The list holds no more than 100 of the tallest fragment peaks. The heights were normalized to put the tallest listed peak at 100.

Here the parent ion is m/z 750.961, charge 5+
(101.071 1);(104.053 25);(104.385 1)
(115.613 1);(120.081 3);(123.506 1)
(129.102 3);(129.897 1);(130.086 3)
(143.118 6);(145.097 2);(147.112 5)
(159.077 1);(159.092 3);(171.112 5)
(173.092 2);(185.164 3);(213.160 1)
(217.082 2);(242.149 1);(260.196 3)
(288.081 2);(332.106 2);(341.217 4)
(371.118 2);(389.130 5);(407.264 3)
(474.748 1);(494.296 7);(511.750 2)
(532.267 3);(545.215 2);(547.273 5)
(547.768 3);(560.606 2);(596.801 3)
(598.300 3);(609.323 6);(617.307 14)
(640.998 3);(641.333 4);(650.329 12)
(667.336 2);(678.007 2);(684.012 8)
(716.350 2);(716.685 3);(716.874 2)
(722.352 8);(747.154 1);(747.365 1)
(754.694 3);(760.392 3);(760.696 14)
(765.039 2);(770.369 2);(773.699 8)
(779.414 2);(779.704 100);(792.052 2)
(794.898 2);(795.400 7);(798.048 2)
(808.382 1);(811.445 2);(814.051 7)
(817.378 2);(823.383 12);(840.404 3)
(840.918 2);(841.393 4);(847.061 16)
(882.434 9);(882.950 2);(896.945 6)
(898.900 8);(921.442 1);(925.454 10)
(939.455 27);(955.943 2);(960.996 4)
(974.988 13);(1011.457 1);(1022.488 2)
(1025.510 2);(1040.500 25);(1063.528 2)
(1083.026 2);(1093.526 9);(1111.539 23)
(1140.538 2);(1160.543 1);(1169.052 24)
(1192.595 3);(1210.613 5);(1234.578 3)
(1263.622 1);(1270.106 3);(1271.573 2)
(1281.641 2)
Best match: GDRAGVLAGHDNRVSC(cam)LGVTDDGM(ox)AVATGSWDSFLK - probable
Molecular formula: C157H248N48O55S2
Monoisotopic mass: 3749.7526 Da
Share of listed intensity explained: 34%
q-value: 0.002
From protein: Guanine nucleotide-binding protein G(I)/G(S)/G(T) subunit beta-2 (GNB2, P62879)
Residues: 302-337
Organism: Homo sapiens
Order not shown by the fragments: G1-M24
Ions assigned:
mz,ion
104.053,Imm-M
120.081,Imm-F
129.102,y(1)-H2O
130.086,y(1)-NH3
147.112,y(1)
159.092,Imm-W
242.149,internal-LAG
260.196,y(2)
288.081,internal-DDG
332.106,internal-TDD
341.217,internal-AGVL
389.130,internal-TDDG
407.264,y(3)
494.296,y(4)
511.750,y(9)-H2O^2
547.273,y(10)-H2O^2
596.801,y(11)-H2O^2
609.323,y(5)
779.414,b(9)-H2O
795.400,y(6)
882.434,y(7)
921.442,y(8)-H2O
939.455,y(8)
1022.488,y(9)-H2O
1040.500,y(9)
1093.526,y(10)-H2O
1111.539,y(10)
1192.595,y(11)-H2O
1210.613,y(11)
1281.641,y(12)

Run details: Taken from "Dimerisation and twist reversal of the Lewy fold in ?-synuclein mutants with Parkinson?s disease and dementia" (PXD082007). The sample is from Homo sapiens. Sample conditions: material: brain; extract: sarkosyl-insoluble fraction; method: label-free LC-MS/MS, Q Exactive Plus. The proteins underwent trypsin digestion. Precursors were fragmented using HCD.